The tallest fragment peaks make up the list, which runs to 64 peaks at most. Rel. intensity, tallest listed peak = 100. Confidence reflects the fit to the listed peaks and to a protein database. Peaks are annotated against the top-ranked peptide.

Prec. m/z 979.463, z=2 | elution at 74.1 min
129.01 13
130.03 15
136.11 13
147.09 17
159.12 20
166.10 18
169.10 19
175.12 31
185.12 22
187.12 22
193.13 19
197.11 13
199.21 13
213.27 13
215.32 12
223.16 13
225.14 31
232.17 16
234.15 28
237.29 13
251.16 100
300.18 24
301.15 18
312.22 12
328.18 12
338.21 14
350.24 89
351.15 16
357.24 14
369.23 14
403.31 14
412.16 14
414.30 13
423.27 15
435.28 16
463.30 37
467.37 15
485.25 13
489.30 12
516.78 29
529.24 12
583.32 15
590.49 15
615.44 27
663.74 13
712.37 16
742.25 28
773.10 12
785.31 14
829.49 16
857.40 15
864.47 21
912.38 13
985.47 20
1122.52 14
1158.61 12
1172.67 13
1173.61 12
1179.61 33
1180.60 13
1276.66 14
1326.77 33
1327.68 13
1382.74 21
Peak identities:
* 175.12 = y1
* 338.21 = y2
* 857.40 = y7
* 985.47 = y8
* 1122.52 = y9
* 1179.61 = y10
* 590.49 = y10^2+
* 1326.77 = y11
* 773.10 = y13^2+
* 829.49 = y14^2+
* 301.15 = b4
* 414.30 = b5
* 136.11 = Imm-Y
* 1180.60 = y10 iso1
* 1327.68 = y11 iso1
Rank 1: GGGELFAFGHQDGYALYR
Est. probability: 99%
PTMs: none; Elemental formula: C90H124N24O26; Monoisotopic mass: 1956.9119 Da; Bond coverage: 9 of 17; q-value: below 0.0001; Protein's organism: Mycolicibacterium smegmatis; Precursor neutral mass: 1956.911 Da

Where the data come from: The biological source of the sample is Mycolicibacterium smegmatis. Sample details: material: whole cells; medium: Middlebrook 7H9; time: mid-exponential phase (OD600 0.8); genotype: wild type. The proteins underwent trypsin digestion. Data acquired on Orbitrap Fusion. MS2 resolution: low (0.5 m/z tolerance).